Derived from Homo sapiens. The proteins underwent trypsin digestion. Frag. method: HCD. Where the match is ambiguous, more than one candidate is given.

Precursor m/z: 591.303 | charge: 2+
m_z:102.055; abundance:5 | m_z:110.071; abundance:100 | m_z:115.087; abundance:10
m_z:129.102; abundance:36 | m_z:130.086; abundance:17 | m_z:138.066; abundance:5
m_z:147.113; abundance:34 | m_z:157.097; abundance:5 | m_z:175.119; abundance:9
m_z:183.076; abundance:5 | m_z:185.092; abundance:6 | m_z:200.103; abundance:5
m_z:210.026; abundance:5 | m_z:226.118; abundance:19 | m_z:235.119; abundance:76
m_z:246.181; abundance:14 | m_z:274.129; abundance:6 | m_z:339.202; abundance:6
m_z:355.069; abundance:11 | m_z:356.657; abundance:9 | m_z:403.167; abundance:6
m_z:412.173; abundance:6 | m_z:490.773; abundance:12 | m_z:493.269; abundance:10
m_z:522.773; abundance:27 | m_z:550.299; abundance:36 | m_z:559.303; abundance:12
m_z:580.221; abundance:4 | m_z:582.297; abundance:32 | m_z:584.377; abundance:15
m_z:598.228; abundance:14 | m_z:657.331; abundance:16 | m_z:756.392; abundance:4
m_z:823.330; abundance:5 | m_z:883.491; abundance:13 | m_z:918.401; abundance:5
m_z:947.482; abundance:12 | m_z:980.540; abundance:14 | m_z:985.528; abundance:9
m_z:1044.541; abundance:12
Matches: {"HPSEM[Oxidation]PQLVK": "secure, 99%"}
PTMs: oxidation on M5
Chemical formula: C51H84N14O16S
Theoretical neutral mass: 1180.5910 Da
Matched intensity: 76%
Bonds covered: 6 of 9
Taxon: Homo sapiens
Residues whose order the peaks leave open: S3-M5, P6-Q7
Ion assignments: [(110.07, "H immonium"), (235.12, "b2"), (129.10, "y1-H2O"), (147.11, "y1"), (582.30, "parent-H2O 2+"), (522.77, "y9 2+"), (226.12, "PQ internal"), (130.09, "y1-NH3"), (584.38, "y5"), (598.23, "b5"), (246.18, "y2"), (980.54, "y9-CH4SO"), (883.49, "y8-CH4SO"), (1044.54, "y9"), (559.30, "parent-CH4SO 2+"), (490.77, "y9-CH4SO 2+"), (947.48, "y8"), (185.09, "PS internal"), (403.17, "b7-H2O 2+"), (412.17, "b7 2+"), (339.20, "PQL internal"), (102.06, "E immonium"), (157.10, "PS-CO internal"), (580.22, "b5-H2O")]